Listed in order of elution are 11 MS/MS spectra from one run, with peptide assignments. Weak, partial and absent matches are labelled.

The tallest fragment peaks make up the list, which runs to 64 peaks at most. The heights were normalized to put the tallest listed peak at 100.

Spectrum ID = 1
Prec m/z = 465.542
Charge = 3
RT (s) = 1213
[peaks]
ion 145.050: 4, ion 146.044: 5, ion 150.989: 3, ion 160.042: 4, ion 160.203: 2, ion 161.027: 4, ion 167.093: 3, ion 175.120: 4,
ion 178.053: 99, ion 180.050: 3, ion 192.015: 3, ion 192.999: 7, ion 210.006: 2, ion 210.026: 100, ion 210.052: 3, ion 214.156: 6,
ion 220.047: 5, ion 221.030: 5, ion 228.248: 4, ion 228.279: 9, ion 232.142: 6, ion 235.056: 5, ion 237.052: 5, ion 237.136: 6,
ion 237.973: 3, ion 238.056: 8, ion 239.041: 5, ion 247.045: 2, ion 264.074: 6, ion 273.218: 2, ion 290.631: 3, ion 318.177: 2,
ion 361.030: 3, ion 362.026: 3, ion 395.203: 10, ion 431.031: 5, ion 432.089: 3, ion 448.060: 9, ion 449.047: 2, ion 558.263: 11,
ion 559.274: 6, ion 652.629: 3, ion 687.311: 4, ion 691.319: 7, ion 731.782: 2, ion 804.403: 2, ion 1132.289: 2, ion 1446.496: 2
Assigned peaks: 175.120: y1, 232.142: y2, 237.136: b2, 290.631: b5^2, 395.203: y3, 558.263: y4, 687.311: y5
Possible sequences:
- VHNDNQEYYGR - 0.90
Modifications: none
Explained intensity: 11%
Cleavages seen: 7 of 10
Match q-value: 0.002

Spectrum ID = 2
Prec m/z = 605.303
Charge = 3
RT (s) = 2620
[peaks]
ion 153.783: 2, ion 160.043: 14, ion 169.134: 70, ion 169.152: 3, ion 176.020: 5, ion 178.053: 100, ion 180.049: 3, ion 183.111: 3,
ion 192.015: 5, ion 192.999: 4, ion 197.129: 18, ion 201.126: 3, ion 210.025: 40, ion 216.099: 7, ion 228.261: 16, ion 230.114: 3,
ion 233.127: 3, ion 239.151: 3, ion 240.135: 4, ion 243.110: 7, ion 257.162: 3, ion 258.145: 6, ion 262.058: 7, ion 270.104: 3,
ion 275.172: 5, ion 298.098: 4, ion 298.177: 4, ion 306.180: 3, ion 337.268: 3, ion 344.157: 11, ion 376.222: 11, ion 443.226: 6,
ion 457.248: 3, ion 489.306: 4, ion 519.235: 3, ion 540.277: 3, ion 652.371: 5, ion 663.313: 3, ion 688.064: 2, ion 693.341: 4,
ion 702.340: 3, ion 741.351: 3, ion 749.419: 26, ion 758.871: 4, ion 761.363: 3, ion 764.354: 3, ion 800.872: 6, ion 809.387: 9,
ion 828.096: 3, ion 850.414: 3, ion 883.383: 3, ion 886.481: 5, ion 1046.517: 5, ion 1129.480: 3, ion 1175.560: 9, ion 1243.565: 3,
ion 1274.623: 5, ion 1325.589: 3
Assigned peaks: 169.134: a2, 197.129: b2, 201.126: int VT, 216.099: int TN, 230.114: int TQ, 243.110: int NQ, 257.162: y2-H2O, 258.145: y2-NH3, 270.104: int C[Carbamidomethyl]H-CO, 275.172: y2, 298.098: int C[Carbamidomethyl]H, 298.177: b3, 344.157: int TNQ, 376.222: y3, 443.226: int VTNQ, 489.306: y4, 540.277: b5, 652.371: y5, 663.313: b11^2, 693.341: y11-NH3^2, 749.419: y6, 758.871: y12^2, 761.363: b13-H2O^2, 800.872: y13-NH3^2, 809.387: y13^2, 850.414: y14-NH3^2, 886.481: y7, 1046.517: y8, 1175.560: y9, 1274.623: y10, 1325.589: b11
Possible sequences:
- PVTNQVEC[Carbamidomethyl]HPYLTQK - 0.99
Modifications: carbamidomethylation on C8
Explained intensity: 51%
Cleavages seen: 11 of 14
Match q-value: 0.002

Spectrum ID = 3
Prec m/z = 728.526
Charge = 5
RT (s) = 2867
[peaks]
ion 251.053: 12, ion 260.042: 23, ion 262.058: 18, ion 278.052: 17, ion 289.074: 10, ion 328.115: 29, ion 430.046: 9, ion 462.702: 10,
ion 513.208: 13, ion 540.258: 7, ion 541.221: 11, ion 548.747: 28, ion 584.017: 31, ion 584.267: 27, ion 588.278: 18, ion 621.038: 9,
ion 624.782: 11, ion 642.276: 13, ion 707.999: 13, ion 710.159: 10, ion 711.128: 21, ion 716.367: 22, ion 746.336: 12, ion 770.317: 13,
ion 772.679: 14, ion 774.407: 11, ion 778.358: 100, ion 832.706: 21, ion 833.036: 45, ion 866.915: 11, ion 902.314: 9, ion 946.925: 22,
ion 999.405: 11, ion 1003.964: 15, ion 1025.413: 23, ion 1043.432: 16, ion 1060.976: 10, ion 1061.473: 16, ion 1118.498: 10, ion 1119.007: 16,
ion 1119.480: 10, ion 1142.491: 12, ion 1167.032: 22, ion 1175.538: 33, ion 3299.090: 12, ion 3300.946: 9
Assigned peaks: 328.115: int PDD, 513.208: b10-H2O^2, 541.221: b5, 588.278: y9^2, 642.276: b6, 716.367: y11^2, 770.317: b7, 778.358: y19^3, 832.706: y20^3, 833.036: y20^3 iso1, 866.915: y14^2, 946.925: y15^2, 1025.413: b10-H2O, 1043.432: b10, 1060.976: y17^2, 1061.473: y8-NH3, 1118.498: y18^2, 1119.007: y18^2 iso1, 1142.491: b11, 1167.032: y19^2, 1175.538: y9
Possible sequences:
- TAHC[Carbamidomethyl]ATQDGTVYPDDLC[Carbamidomethyl]DADKKPELERDC[Carbamidomethyl]EK at M+1 - 0.90
Modifications: carbamidomethylation on C4, carbamidomethylation on C17 and carbamidomethylation on C29
Explained intensity: 57%
Cleavages seen: 12 of 30
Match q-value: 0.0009

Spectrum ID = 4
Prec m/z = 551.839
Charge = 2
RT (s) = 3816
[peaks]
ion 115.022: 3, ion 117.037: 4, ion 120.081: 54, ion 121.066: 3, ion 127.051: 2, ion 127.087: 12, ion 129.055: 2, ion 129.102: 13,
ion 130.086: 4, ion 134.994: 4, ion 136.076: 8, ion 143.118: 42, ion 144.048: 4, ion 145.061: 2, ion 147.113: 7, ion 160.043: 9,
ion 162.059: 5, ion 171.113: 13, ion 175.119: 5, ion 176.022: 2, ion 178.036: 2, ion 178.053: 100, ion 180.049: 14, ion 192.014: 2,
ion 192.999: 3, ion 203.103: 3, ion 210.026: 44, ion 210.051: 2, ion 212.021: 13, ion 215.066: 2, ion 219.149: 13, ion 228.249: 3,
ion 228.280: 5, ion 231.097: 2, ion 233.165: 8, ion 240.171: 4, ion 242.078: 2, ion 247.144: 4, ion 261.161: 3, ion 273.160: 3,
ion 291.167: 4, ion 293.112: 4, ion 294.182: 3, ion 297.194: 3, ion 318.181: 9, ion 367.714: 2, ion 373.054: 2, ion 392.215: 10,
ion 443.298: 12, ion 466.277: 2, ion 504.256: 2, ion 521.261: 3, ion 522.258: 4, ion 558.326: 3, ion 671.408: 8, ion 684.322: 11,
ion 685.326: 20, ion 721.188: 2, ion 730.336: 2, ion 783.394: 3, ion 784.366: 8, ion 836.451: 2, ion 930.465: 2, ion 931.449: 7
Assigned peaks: 120.081: imm. F, 129.102: y1-H2O, 130.086: y1-NH3, 143.118: a2, 147.113: y1, 171.113: b2, 297.194: int PAK, 318.181: b3, 443.298: y4, 558.326: y5, 671.408: y6
Possible sequences:
- AVFIIDPAKK at M+1 - 0.85
Modifications: none
Explained intensity: 30%
Cleavages seen: 6 of 9
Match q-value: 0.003

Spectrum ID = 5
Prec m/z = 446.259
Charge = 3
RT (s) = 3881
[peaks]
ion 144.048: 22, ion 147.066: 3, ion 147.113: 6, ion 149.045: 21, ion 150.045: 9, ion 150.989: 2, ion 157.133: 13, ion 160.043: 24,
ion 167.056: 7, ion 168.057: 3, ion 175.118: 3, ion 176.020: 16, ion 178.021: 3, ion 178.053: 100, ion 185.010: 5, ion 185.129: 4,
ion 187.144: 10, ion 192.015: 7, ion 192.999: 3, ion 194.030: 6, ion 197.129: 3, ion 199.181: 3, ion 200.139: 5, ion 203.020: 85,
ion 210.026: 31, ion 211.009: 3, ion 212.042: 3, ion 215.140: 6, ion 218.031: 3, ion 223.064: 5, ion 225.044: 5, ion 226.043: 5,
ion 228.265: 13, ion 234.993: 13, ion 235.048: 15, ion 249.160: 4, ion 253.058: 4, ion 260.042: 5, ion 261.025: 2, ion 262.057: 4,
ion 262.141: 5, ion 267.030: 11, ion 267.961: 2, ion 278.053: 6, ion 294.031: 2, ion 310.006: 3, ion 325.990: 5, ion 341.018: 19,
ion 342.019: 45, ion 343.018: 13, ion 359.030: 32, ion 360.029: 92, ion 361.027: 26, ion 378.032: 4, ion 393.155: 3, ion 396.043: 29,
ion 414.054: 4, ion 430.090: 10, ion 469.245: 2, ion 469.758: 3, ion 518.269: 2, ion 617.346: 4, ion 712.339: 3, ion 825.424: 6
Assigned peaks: 147.113: y1, 157.133: a2, 185.129: b2, 469.758: y7^2, 712.339: y5, 825.424: y6
Possible sequences:
- ALLTLINEH[Carbamidomethyl]QK - 0.35

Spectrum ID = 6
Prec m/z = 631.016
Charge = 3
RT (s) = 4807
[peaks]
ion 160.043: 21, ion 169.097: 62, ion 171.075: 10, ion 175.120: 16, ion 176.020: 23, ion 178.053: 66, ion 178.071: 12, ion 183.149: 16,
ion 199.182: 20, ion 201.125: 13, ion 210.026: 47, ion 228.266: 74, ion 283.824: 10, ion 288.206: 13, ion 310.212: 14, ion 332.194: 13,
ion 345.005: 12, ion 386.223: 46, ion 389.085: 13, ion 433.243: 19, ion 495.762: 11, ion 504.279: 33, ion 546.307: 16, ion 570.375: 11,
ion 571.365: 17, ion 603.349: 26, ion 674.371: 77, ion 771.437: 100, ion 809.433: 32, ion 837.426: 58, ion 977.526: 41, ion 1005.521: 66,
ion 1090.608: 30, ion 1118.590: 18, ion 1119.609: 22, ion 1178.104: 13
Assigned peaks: 169.097: int PA, 332.194: y3, 386.223: y8^2, 433.243: y4, 504.279: y5, 546.307: b4, 603.349: y6, 674.371: b5, 771.437: y8, 809.433: a6, 837.426: b6, 977.526: a8, 1005.521: b8, 1090.608: a9, 1118.590: b9
Possible sequences:
- LRFEQYPALPAVATGQK at M+2 - 0.99
Modifications: none
Explained intensity: 58%
Cleavages seen: 9 of 16
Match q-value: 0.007

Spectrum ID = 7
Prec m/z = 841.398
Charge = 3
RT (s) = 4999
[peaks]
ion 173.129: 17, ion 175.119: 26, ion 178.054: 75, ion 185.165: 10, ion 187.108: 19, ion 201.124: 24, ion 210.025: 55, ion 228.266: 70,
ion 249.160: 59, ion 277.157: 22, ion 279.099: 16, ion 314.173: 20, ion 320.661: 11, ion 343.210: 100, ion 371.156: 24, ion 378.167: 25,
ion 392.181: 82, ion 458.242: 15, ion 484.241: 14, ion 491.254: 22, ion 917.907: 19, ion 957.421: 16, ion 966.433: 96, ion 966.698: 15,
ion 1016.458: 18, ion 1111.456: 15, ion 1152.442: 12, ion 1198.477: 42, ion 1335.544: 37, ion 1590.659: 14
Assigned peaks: 175.119: y1, 249.160: a2, 277.157: b2, 279.099: int YD, 314.173: int DVV, 343.210: y3, 371.156: int PSGE, 378.167: int YDV, 392.181: b3, 458.242: y4, 484.241: int PSGEL, 491.254: b4, 917.907: y17^2, 957.421: y18-H2O^2, 966.433: y18^2, 1111.456: y10, 1198.477: y11, 1335.544: y12
Possible sequences:
- IYDVVPSGELLHSTYC[Carbamidomethyl]GGDDPAR at M+1 - 0.99
Modifications: carbamidomethylation on C16
Explained intensity: 65%
Cleavages seen: 11 of 22
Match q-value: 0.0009

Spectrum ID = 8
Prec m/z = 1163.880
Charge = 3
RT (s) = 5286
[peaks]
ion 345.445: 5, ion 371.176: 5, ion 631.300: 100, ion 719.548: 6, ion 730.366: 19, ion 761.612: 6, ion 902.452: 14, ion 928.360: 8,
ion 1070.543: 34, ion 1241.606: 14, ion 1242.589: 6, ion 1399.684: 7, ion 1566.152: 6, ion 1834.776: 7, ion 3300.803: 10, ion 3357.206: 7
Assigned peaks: 631.300: y5, 730.366: y6, 902.452: y8, 928.360: b9-NH3, 1070.543: y10, 1241.606: y12, 1399.684: y14
Possible sequences:
- SSEAAENQQPLTVSLVGC[Carbamidomethyl]AM[Oxidation]SAGNPATAVPQC[Carbamidomethyl]AR at M+1 - 0.50

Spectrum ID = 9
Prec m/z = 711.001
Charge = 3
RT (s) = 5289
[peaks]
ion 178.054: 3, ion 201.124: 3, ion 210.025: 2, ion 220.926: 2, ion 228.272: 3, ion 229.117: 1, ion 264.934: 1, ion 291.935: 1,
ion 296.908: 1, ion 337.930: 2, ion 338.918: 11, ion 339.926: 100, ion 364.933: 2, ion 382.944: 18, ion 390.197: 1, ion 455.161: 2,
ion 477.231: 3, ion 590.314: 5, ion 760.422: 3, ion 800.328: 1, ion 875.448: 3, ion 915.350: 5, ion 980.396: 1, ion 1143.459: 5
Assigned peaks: 390.197: y3, 477.231: y4, 590.314: y5, 760.422: y7, 800.328: b6, 875.448: y8, 915.350: b7, 1143.459: b9
Possible sequences:
- YSDRYDDIDLN[Deamidated]GILSNEK - 0.90
Modifications: deamidation on N11
Explained intensity: 15%
Cleavages seen: 8 of 17
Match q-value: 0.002

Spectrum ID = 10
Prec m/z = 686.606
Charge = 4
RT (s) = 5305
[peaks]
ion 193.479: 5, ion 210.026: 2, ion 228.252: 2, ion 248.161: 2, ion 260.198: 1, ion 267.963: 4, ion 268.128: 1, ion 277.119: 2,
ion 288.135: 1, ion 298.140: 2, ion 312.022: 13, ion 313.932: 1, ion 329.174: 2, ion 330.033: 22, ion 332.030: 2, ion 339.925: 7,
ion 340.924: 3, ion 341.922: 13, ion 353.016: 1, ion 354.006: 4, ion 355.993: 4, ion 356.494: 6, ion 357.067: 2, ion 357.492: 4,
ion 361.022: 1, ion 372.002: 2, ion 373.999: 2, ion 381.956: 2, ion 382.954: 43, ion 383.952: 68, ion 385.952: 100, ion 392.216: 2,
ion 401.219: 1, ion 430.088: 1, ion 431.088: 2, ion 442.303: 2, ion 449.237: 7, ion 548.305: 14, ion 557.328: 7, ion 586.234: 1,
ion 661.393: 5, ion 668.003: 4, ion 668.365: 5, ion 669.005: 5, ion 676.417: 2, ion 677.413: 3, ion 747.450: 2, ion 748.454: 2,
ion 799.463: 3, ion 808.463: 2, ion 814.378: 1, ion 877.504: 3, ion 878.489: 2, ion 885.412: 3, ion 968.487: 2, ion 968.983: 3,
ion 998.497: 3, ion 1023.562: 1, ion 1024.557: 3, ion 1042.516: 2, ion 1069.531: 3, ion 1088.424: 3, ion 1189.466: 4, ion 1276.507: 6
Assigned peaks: 248.161: y2, 288.135: b2-H2O, 392.216: y4, 401.219: b3-H2O, 449.237: y5, 548.305: y6, 661.393: y7, 808.463: y8, 814.378: b6, 885.412: b7, 968.487: b17^2, 968.983: b17^2 iso1, 998.497: b8, 1069.531: b9
Possible sequences:
- [Carbamidomethyl]-FTLEHEAIAKPNQDGLNFIVGGSTK - 0.35

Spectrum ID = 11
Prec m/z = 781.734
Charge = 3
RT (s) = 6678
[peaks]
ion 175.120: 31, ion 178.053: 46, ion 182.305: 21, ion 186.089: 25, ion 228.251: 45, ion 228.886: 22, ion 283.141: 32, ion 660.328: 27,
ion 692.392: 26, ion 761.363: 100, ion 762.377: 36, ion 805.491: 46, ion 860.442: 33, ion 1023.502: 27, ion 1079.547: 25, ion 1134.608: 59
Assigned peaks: 175.120: y1, 186.089: b2, 283.141: b3, 660.328: y5, 761.363: y6, 860.442: y7, 1023.502: y8
Possible sequences:
- NAPPDVLGILAEEYVTANYHR at M+1 - 0.90
Modifications: none
Explained intensity: 46%
Cleavages seen: 7 of 20
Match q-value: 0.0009

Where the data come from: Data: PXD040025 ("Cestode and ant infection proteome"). The sample derives from Temnothorax nylanderi. Protease used: trypsin. The instrument was Q Exactive HF, and the fragmentation method was HCD.